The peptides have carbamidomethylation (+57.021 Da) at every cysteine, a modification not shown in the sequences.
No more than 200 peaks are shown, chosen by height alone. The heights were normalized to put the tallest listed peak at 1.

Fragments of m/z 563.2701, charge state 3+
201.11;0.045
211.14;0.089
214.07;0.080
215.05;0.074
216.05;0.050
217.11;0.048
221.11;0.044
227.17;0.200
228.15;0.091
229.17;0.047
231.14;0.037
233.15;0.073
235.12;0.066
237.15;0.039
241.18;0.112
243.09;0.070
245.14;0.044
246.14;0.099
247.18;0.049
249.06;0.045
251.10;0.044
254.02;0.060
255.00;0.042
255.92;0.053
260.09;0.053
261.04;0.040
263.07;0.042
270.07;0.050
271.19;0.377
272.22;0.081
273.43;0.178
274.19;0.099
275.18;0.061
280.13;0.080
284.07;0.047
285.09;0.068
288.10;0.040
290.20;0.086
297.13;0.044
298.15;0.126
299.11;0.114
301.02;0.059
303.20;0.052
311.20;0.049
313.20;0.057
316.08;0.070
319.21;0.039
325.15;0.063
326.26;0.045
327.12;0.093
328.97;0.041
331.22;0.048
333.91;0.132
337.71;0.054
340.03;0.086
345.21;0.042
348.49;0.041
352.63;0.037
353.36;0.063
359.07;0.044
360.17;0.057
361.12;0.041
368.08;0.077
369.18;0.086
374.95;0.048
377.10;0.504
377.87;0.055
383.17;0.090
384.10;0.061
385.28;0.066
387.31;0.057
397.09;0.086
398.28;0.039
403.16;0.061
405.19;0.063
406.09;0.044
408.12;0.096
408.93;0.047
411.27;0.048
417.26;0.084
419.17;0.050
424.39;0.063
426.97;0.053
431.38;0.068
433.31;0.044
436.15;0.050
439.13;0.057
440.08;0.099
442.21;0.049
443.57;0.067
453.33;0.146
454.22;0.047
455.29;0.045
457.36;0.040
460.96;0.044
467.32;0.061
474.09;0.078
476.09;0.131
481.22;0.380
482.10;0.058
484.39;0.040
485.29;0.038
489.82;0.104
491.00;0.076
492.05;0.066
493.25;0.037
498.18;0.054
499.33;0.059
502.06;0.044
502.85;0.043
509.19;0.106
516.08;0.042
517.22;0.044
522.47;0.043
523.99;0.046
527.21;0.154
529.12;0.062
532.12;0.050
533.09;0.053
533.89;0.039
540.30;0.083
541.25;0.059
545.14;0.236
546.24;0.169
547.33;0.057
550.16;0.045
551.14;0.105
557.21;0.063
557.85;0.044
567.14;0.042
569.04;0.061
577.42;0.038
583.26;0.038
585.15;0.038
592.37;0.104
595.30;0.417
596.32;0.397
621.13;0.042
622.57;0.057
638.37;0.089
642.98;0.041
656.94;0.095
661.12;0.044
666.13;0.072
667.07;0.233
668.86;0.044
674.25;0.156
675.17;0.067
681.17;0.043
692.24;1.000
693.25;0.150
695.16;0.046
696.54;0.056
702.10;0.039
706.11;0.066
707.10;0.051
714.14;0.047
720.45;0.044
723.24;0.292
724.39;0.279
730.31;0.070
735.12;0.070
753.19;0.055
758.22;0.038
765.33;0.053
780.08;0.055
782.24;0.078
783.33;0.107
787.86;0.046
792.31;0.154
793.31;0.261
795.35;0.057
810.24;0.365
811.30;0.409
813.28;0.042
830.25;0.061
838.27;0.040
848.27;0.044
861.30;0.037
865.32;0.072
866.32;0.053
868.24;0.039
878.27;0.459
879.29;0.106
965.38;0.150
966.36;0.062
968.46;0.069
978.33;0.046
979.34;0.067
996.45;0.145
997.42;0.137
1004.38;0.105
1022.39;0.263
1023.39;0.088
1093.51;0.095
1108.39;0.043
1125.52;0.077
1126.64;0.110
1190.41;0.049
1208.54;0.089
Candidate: RNPLNAGSWEWSDR
Probability correct: 0.99
Alternatives: -
Modified residues: none | Calculated monoisotopic mass: 1686.7863 Da | Cleavages seen: 10 of 13 | Protein's organism: Homo sapiens | Precursor neutral mass: 1686.788 Da | Residues the ladder does not order: R1-N2, P3-L4, D13-R14
Peak assignments: b4++ = 241.18; b2 = 271.19; y2 = 290.20; b5++ = 298.15; b6++ = 333.91; y3 = 377.10; b4 = 481.22; b4 M+1 = 482.10; b9-H2O++ = 489.82; b5 = 595.30; y5-H2O = 674.25; y5-H2O M+1 = 675.17; y5 = 692.24; y5 M+1 = 693.25; b7 = 723.24; b8-H2O = 792.31; b8 = 810.24; y6 = 878.27; y6 M+1 = 879.29; y7 = 965.38; y7 M+1 = 966.36; b9 = 996.45; y8-H2O = 1004.38; y8 = 1022.39; y8 M+1 = 1023.39; y9 = 1093.51; b10 = 1125.52

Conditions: Sampled organism(s): Homo sapiens. Digested with trypsin. Note that the instrument was Orbitrap Fusion Lumos. Fragments were measured at unit resolution, so match them within 0.5 m/z.